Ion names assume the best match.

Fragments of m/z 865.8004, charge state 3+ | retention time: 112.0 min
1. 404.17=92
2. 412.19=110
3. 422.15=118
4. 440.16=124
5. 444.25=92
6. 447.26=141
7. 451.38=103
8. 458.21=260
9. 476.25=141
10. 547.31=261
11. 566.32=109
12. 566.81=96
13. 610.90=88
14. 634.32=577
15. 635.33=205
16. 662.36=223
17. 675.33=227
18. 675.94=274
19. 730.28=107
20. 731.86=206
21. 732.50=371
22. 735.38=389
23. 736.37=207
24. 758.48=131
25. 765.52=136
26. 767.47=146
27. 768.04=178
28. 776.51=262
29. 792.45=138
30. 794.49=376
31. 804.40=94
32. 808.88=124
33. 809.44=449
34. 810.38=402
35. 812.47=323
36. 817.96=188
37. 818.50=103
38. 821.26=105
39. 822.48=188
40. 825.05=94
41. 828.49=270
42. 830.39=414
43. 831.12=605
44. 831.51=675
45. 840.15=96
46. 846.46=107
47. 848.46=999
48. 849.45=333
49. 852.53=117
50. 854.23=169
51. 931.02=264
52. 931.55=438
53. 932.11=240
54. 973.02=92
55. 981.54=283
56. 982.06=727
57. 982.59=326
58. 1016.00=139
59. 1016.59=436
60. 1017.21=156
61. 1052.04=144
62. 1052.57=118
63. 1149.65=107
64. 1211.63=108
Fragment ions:
476.25 → y4
547.31 → y5 +A
634.32 → y6 +S
735.38 → y7 +T
848.46 → y8 +L
765.52 → b4
852.53 → b5 +S
1149.65 → b8 +PTV
731.86 → b11^2 +AEL
767.47 → b12^2 +A
817.96 → b13^2 +T
931.02 → b15^2 +LL
981.54 → b16^2 +T
458.21 → y4-H2O
635.33 → y6 13C
736.37 → y7 13C
849.45 → y8 13C
Plausible peptides:
1. [TMTpro]-ALFESPTVAELATLLTSADDAR (prob. 0.90)
Modifications: a TMTpro tag on the N-terminus
Formula: C108[13C]7H188N26[15N]2O39
Error: +1.1 ppm
Intensity explained: 31%
Cleavages seen: 11 of 21
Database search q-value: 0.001
Source protein: Siderophore biosynthesis non-ribosomal peptide synthetase modules, Bacillibactin synthetase component F (KY5_0658c, A0A291Q2G9)
Location: 3155-3176
Neutral mass: 2594.379 Da
Order not fixed by the main ion series: A1-E4, P6-V8, A9-L11, D19-R22

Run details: This one is from Streptomyces formicae. Recorded for this sample: material: whole-cell biomass; medium: SFM agar; time: 5 days growth. Proteolysis was carried out with trypsin. Precursors were fragmented using CID; instrument: Orbitrap Eclipse. Fragments were measured at unit resolution, so match them within 0.5 m/z.